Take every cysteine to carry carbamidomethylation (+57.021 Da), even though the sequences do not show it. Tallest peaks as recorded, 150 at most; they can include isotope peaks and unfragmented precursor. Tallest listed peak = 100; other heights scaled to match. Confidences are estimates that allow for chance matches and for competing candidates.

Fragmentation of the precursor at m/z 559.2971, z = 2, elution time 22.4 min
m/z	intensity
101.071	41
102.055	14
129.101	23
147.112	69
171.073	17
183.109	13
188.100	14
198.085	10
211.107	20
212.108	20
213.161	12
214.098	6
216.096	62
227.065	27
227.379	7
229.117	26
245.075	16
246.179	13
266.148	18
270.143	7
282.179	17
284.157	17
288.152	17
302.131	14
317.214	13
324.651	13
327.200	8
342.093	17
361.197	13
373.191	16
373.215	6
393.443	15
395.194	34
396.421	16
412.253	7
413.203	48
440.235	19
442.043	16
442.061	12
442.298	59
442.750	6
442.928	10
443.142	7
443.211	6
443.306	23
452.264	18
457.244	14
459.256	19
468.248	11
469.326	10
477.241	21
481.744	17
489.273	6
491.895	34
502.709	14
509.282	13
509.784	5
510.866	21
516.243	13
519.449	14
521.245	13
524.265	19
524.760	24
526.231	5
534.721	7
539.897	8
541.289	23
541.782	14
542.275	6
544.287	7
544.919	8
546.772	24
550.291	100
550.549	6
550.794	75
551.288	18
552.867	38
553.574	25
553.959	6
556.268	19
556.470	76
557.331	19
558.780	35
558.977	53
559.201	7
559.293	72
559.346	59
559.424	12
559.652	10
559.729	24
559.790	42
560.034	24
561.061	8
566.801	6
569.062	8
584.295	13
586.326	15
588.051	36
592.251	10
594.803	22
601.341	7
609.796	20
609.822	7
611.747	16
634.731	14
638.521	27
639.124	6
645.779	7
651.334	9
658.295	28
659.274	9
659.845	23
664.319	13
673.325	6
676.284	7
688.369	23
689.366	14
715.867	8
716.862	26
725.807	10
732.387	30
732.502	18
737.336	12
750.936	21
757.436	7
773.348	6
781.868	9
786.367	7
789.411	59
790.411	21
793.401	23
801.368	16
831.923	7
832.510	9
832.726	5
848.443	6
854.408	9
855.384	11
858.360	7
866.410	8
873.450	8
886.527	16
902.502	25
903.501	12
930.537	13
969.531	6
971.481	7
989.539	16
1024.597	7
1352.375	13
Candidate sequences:
- QSLTMDPVVK	secure
Chemical formula: C48H84N12O16S | Calculated mass: 1116.5849 Da | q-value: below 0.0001 | Taxon: Homo sapiens | Observed mass: 1116.580 Da | Order not fixed by the main ion series: none
Interpreted peaks: 101.07 -> a1, 129.10 -> y1-H2O, 147.11 -> y1, 188.10 -> a2, 198.09 -> b2-H2O, 216.10 -> b2, 246.18 -> y2, 413.20 -> b4-NH3, 442.30 -> y4, 442.75 -> y8-H2O(2+), 550.29 -> prec-H2O(2+), 550.79 -> prec-H2O(2+)+i, 557.33 -> y5, 559.29 -> prec(2+), 659.27 -> b6-NH3, 676.28 -> b6, 688.37 -> y6, 689.37 -> y6+i, 773.35 -> b7, 789.41 -> y7, 790.41 -> y7+i, 854.41 -> b8-H2O, 855.38 -> b8-NH3, 902.50 -> y8, 903.50 -> y8+i, 971.48 -> b9, 989.54 -> y9

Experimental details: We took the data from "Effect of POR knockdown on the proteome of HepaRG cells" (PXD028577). Sample from Homo sapiens. The sample: strain: HepaRG; material: differentiated HepaRG cells. Digestion enzyme: trypsin. Recorded on 6550 iFunnel Q-TOF LC/MS.